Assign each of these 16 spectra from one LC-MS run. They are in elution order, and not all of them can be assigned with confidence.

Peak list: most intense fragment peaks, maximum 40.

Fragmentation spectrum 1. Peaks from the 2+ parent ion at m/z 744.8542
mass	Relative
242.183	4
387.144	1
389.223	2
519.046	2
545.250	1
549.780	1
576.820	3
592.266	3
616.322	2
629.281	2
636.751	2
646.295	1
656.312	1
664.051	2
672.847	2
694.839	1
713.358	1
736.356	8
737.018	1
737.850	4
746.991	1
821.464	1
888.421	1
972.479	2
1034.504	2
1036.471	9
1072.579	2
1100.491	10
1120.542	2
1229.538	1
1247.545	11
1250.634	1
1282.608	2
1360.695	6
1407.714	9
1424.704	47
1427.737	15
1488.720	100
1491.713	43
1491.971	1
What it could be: unidentified

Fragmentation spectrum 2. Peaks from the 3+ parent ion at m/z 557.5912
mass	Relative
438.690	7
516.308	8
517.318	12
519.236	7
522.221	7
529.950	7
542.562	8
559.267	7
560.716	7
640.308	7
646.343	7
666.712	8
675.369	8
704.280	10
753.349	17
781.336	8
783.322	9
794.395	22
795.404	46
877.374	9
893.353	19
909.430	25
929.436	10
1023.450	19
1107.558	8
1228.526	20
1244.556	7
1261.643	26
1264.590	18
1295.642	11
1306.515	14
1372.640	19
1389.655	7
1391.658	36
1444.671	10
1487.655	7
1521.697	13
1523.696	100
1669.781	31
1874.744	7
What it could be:
* FDQ(deam)QKNDYDQLQK [0.40]
* FDQQKNDYDQLQK isolated at M+1 [0.15]
* FDQQ(deam)KNDYDQLQK [0.10]
Peak annotations for the first candidate: [(516.308, "y4"), (794.395, "y6"), (909.430, "y7"), (1023.450, "y8"), (640.308, "y10(2+)"), (1523.696, "y12"), (877.374, "b7"), (1391.658, "y11-17"), (753.349, "y12-18(2+)")]

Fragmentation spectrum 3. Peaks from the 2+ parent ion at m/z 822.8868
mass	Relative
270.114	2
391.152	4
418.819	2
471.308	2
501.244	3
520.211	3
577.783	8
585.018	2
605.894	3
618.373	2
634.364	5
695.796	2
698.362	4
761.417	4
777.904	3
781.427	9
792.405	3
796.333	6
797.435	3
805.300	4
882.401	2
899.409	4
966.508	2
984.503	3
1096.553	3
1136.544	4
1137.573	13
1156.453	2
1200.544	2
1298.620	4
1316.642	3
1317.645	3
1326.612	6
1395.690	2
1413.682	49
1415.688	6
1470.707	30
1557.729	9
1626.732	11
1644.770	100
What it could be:
* SSGP(ox)YGGGGQYFAKPR [0.45]
Peak annotations: [(471.308, "y4"), (618.373, "y5"), (781.427, "y6"), (966.508, "y8"), (1137.573, "y11"), (1413.682, "y13"), (1470.707, "y14"), (1557.729, "y15"), (1156.453, "b12-18"), (1644.770, "precursor")]

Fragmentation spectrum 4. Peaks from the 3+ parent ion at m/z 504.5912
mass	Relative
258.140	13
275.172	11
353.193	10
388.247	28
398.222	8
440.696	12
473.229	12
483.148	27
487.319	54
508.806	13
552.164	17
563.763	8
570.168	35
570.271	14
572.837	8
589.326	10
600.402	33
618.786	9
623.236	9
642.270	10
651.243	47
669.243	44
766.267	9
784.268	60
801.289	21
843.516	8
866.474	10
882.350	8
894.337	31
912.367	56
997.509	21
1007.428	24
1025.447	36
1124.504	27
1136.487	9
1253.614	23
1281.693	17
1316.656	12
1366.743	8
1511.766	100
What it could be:
* DDHDSVDKIVIQK [0.99]
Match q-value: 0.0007
Peak annotations: [(275.172, "y2"), (388.247, "y3"), (487.319, "y4"), (600.402, "y5"), (843.516, "y7"), (572.837, "y10(2+)"), (1281.693, "y11"), (483.148, "b4"), (570.168, "b5"), (669.243, "b6"), (784.268, "b7"), (912.367, "b8"), (1025.447, "b9"), (1124.504, "b10"), (258.140, "y2-17"), (552.164, "b5-18"), (651.243, "b6-18"), (766.267, "b7-18"), (894.337, "b8-18"), (1007.428, "b9-18"), (1511.766, "precursor")]

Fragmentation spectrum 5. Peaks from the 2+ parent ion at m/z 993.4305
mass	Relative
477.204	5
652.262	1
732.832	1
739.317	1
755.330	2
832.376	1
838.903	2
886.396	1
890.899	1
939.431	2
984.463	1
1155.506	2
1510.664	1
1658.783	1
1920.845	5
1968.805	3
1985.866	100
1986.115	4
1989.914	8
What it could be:
* PSYEPQETDSLSQM(ox)ETK [0.90]
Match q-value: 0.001
Peak annotations: [(739.317, "y6"), (939.431, "y8"), (1155.506, "y10"), (755.330, "y13(2+)")]

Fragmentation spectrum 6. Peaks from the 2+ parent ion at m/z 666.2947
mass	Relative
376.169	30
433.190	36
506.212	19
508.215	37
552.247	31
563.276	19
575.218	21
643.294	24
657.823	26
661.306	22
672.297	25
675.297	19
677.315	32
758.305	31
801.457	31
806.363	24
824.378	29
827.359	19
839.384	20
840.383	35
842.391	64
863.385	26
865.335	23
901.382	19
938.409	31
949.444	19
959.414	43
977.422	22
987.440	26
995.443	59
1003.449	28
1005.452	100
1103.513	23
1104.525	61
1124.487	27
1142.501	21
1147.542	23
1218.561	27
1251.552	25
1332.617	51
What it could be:
* LQSSSASYGGGFGGG [0.90]
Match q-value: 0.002
Peak annotations: [(508.215, "y7"), (758.305, "y9"), (661.306, "b7"), (824.378, "b8"), (938.409, "b10"), (995.443, "b11"), (1142.501, "b12"), (643.294, "b7-18"), (806.363, "b8-18"), (863.385, "b9-18"), (977.422, "b11-18"), (1124.487, "b12-18")]

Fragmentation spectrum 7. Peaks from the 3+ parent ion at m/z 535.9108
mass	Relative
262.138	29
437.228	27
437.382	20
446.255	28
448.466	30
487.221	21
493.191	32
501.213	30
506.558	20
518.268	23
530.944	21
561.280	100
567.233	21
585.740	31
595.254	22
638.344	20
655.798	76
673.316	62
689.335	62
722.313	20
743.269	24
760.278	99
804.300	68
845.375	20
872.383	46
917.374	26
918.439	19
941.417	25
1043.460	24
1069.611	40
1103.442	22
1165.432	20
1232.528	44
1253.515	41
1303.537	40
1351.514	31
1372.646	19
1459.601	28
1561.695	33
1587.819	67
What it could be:
* KTGSQYDIQDAIDK plus an aluminium ion in place of three protons (+23.958 Da), site not determined [0.90]
Peak annotations: [(262.138, "y2"), (446.255, "y4"), (561.280, "y5"), (689.335, "y6"), (941.417, "y8"), (1232.528, "y10"), (804.300, "b7"), (917.374, "b8"), (1459.601, "b13")]

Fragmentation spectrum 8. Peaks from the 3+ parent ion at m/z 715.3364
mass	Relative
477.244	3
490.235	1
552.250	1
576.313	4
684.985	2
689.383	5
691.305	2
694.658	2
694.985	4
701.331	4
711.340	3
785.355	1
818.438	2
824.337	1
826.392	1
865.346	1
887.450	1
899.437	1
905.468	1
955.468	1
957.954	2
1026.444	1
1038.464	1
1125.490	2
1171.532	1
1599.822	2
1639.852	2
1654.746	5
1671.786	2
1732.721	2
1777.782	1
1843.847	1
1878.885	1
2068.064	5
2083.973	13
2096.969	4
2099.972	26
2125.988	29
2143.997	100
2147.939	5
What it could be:
* TEELNKEVASNSELVQSSR, carrying an aluminium ion in place of three protons (+23.958 Da) at an undetermined site [0.40]
Peak annotations: [(477.244, "y4"), (576.313, "y5"), (689.383, "y6"), (818.438, "y7"), (905.468, "y8"), (1671.786, "y15"), (1038.464, "b9"), (1125.490, "b10"), (887.450, "y8-18"), (1654.746, "y15-17"), (2143.997, "precursor")]

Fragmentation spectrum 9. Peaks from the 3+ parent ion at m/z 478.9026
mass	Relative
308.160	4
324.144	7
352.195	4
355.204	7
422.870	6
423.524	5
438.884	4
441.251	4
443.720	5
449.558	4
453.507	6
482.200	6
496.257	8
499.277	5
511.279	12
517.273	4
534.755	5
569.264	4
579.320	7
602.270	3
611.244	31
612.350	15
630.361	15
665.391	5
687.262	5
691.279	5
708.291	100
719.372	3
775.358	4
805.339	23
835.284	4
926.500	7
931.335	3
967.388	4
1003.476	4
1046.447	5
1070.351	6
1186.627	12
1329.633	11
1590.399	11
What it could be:
* FKIPGSPPESM(diox)GR [0.40]
Peak annotations: [(482.200, "y4"), (611.244, "y5"), (708.291, "y6"), (805.339, "y7"), (1046.447, "y10"), (630.361, "b6"), (691.279, "y6-17"), (612.350, "b6-18"), (355.204, "b7-18(2+)")]

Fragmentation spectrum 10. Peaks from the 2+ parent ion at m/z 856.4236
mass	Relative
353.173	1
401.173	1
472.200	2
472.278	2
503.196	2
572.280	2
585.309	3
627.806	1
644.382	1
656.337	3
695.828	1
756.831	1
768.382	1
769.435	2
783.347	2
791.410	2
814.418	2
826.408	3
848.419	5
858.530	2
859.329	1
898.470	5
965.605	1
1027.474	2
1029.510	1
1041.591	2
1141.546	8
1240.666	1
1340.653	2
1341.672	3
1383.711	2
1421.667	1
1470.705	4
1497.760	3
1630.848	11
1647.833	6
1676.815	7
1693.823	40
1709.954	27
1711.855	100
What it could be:
* QIESLNEELAYM(ox)KK [0.90]
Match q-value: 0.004
Peak annotations: [(585.309, "y4"), (656.337, "y5"), (769.435, "y6"), (898.470, "y7"), (1141.546, "y9"), (1341.672, "y11"), (1470.705, "y12"), (1711.855, "precursor")]

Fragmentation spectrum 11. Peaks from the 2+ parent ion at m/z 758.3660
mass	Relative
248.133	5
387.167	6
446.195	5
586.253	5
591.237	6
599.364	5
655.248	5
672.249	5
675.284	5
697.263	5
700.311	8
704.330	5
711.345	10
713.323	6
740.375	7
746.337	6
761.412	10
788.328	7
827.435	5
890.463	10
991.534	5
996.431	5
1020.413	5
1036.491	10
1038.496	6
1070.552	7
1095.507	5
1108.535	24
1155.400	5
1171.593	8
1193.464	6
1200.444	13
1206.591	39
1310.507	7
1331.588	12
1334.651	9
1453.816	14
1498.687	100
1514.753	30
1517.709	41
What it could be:
* TNETYGKLEAVQY [0.90]
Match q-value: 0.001
Peak annotations: [(1070.552, "y9"), (1171.593, "y10"), (1036.491, "b9"), (1206.591, "b11"), (1334.651, "b12"), (890.463, "y8-17"), (591.237, "b5-18")]

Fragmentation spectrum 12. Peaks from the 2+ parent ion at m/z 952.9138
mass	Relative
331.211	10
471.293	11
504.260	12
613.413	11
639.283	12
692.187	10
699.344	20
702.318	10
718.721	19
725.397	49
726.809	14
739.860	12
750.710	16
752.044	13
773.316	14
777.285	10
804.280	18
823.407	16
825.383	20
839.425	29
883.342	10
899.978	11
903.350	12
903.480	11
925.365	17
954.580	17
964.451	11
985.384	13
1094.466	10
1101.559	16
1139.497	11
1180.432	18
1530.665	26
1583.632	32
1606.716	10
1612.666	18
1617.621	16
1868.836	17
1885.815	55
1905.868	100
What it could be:
* FQM(ox)EDLVYNPEQVPR with an aluminium ion in place of three protons (+23.958 Da); the site is not settled [0.40]
Peak annotations: [(725.397, "y6"), (839.425, "y7"), (1101.559, "y9"), (804.280, "b6"), (903.350, "b7"), (1612.666, "y13-17")]

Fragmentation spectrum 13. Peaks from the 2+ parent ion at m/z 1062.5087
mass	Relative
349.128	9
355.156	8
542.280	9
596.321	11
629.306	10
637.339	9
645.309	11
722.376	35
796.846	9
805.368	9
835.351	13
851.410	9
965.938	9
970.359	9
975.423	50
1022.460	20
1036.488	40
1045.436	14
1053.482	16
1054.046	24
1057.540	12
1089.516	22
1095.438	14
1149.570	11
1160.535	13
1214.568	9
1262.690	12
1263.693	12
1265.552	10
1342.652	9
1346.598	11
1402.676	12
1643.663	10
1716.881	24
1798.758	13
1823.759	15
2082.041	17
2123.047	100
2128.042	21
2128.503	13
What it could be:
* DASVAEAW(diox)LLGQEPYLSSR [0.35]
Peak annotations: [(722.376, "y6"), (851.410, "y7"), (1036.488, "y9"), (1149.570, "y10"), (975.423, "b9"), (355.156, "b4-18"), (1053.482, "precursor-18(2+)")]

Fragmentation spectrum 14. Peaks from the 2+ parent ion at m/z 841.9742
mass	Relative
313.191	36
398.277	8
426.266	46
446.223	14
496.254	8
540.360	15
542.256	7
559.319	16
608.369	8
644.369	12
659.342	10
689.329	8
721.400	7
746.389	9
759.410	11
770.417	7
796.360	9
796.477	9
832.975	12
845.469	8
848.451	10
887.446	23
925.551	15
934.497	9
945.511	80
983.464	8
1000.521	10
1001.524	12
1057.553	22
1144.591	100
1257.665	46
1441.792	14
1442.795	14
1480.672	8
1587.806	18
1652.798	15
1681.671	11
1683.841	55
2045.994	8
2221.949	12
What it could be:
* IQALISGIEAQLGDVR [0.99]
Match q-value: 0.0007
Peak annotations: [(559.319, "y5"), (887.446, "y8"), (1000.521, "y9"), (1057.553, "y10"), (1144.591, "y11"), (1257.665, "y12"), (1441.792, "y14"), (721.400, "y14(2+)"), (313.191, "b3"), (426.266, "b4"), (796.477, "b8"), (925.551, "b9"), (608.369, "b6-18"), (398.277, "a4"), (832.975, "precursor-18(2+)"), (1001.524, "y9+i"), (1442.795, "y14+i")]

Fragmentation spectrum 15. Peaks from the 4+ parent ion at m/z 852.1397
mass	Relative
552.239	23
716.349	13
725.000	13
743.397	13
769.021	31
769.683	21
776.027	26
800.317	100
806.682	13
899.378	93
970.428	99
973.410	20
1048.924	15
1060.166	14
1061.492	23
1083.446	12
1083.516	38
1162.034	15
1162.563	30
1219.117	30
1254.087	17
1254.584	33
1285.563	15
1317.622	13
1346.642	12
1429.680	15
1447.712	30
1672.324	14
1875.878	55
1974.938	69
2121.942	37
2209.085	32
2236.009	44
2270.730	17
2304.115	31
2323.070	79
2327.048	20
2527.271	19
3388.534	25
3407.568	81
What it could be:
* KKMDLIDLEDETIDAEVM(diox)NSLAVTM(ox)DDFR [0.35]
Peak annotations: [(552.239, "y4"), (800.317, "y6"), (899.378, "y7"), (970.428, "y8"), (1083.516, "y9"), (716.349, "b12(2+)"), (2121.942, "b18"), (1061.492, "b18(2+)"), (2236.009, "b19"), (2323.070, "b20"), (1162.034, "b20(2+)"), (1254.087, "b22(2+)"), (1254.584, "b22(2+)+i")]

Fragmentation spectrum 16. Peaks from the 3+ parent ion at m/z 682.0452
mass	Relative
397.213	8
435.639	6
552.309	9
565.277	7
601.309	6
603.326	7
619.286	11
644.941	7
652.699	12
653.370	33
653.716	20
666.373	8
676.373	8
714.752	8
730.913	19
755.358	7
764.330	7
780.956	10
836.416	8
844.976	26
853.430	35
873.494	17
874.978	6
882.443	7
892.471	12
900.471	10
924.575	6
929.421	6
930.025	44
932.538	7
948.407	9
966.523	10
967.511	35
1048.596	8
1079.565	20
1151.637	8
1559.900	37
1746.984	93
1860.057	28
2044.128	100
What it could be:
* SPLGEVAIRDIVQFVPFR(cit) [0.15]
* SPLGEVAIRDIVQFVPFR isolated at M+1 [0.15]
Either deamidation, or the instrument picked a heavier isotope.
Peak annotations for the first candidate: [(666.373, "y5"), (780.956, "y13(2+)"), (1746.984, "y15"), (1860.057, "y16"), (1151.637, "b11"), (552.309, "y9-18(2+)"), (676.373, "precursor-17(3+)"), (397.213, "internal PLGE")]

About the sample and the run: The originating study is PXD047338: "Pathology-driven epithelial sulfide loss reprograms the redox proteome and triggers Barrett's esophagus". The analysed material came from Homo sapiens. Sample conditions: material: esophageal biopsy. Protein digestion was performed with trypsin. Data were collected on timsTOF Pro 2.